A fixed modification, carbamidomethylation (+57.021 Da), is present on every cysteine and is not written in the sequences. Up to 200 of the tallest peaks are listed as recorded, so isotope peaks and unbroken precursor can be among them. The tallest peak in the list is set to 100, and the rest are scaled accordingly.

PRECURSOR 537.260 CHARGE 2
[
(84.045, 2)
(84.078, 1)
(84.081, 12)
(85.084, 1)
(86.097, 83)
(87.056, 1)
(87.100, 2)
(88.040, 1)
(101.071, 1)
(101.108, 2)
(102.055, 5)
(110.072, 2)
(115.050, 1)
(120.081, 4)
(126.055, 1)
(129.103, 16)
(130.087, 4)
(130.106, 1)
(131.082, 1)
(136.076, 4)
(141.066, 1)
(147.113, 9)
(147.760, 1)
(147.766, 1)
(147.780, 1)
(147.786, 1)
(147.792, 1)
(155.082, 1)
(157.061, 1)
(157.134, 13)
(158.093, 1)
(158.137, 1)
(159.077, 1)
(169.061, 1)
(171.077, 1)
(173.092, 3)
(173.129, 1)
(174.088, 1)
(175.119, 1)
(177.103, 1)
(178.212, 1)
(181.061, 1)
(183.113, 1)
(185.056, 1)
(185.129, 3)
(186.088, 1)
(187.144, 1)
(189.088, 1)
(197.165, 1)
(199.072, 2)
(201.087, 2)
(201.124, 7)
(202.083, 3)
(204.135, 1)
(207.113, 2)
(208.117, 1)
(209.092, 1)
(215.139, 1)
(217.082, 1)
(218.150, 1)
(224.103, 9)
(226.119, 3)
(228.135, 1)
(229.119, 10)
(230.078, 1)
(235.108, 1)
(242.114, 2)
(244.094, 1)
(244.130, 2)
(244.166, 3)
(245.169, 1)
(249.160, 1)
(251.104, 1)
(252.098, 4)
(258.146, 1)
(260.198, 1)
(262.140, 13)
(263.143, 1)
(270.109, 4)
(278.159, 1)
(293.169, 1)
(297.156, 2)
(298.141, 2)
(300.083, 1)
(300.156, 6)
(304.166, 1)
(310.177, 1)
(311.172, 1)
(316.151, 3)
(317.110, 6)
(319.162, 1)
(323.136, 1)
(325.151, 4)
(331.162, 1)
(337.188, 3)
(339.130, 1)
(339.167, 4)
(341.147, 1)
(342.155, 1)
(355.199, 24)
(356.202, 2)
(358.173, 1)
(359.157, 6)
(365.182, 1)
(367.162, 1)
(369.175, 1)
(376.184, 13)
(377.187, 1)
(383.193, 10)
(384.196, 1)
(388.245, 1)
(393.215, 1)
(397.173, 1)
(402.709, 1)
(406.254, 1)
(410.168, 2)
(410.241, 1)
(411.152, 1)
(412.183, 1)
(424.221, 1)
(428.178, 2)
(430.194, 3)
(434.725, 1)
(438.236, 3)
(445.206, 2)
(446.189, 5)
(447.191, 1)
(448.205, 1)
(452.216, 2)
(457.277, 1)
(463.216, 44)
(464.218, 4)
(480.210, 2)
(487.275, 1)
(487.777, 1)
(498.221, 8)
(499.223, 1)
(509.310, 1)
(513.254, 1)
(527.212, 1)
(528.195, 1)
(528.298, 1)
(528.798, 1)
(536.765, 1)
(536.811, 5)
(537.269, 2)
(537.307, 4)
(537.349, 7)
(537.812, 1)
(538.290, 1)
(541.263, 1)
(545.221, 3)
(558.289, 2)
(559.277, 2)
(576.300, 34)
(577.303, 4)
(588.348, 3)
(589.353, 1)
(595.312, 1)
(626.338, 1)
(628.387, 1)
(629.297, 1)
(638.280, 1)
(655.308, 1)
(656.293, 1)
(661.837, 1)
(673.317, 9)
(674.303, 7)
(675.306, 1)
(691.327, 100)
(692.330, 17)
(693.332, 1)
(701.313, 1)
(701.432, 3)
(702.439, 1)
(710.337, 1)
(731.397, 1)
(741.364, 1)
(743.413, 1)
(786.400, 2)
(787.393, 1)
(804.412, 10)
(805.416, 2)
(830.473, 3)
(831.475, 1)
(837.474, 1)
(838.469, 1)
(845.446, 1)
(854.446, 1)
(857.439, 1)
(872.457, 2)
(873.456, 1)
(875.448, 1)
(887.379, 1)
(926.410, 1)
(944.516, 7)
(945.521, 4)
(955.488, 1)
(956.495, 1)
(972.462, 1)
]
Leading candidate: (-18.01)-ESAIDLSNDK 99%
Modified residues: cyclisation to pyroglutamate on the N-terminus | Molecular formula: C44H72N12O19 | Monoisotopic mass: 1072.5037 Da | Cleavages seen: 8 of 9 | Measured neutral mass: 1072.505 Da | Order not shown by the fragments: E1-S2
Peak identities:
| m/z | ion |
|---|---|
| 147.11 | y1 +K |
| 262.14 | y2 +D |
| 376.18 | y3 +N |
| 463.22 | y4 +S |
| 576.30 | y5 +L |
| 691.33 | y6 +D |
| 804.41 | y7 +I |
| 402.71 | y7(2+) |
| 875.45 | y8 +A |
| 199.07 | b2 +(-18.01)-ES |
| 270.11 | b3 +A |
| 383.19 | b4 +I |
| 498.22 | b5 +D |
| 129.10 | y1-H2O |
| 130.09 | y1-NH3 |
| 244.13 | y2-H2O |
| 358.17 | y3-H2O |
| 359.16 | y3-NH3 |
| 445.21 | y4-H2O |
| 446.19 | y4-NH3 |
| 558.29 | y5-H2O |
| 559.28 | y5-NH3 |
| 673.32 | y6-H2O |
| 674.30 | y6-NH3 |
| 786.40 | y7-H2O |
| 857.44 | y8-H2O |
| 181.06 | b2-H2O |
| 252.10 | b3-H2O |
| 365.18 | b4-H2O |
| 480.21 | b5-H2O |
| 84.05 | a1 |
| 171.08 | a2 |
| 242.11 | a3 |
| 355.20 | a4 |
| 131.08 | int. SA-CO |
| 141.07 | int. SA-H2O |
| 157.13 | int. AI-CO |
| 159.08 | int. SA |
| 173.13 | int. LS-CO |
| 174.09 | int. SN-CO |
| 183.11 | int. LS-H2O |
| 185.13 | int. AI |
| 201.12 | int. LS |
| 202.08 | int. SN |
| 229.12 | int. ID |
| 230.08 | int. ND |
| 298.14 | int. DLS-H2O |
| 300.16 | int. AID |
| 316.15 | int. DLS |
| 317.11 | int. SND |
| 430.19 | int. DLSN |
| 84.08 | immonium K-NH3 |
| 86.10 | immonium L/I |
| 87.06 | immonium N |
| 88.04 | immonium D |
| 101.11 | immonium K |
| 102.06 | immonium E |
| 85.08 | immonium K-NH3 iso1 |
| 87.10 | immonium L/I iso1 |
| 130.11 | y1-H2O iso1 |
| 158.14 | int. AI-CO iso1 |
| 263.14 | y2 iso1 |
| 356.20 | a4 iso1 |
| 377.19 | y3 iso1 |
| 384.20 | b4 iso1 |
| 447.19 | y4-NH3 iso1 |
| 464.22 | y4 iso1 |
| 499.22 | b5 iso1 |
| 577.30 | y5 iso1 |
| 675.31 | y6-NH3 iso1 |
| 692.33 | y6 iso1 |
| 693.33 | y6 iso2 |
| 787.39 | y7-H2O iso1 |
| 805.42 | y7 iso1 |

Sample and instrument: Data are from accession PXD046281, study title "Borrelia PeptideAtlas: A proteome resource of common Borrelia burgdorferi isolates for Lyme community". In terms of species, the sample is from Borreliella burgdorferi. Conditions of this sample: run type: fraction series; strain: B31-5A4; extract: total proteome, high pH reversed-phase fractionation; fraction: fraction 5.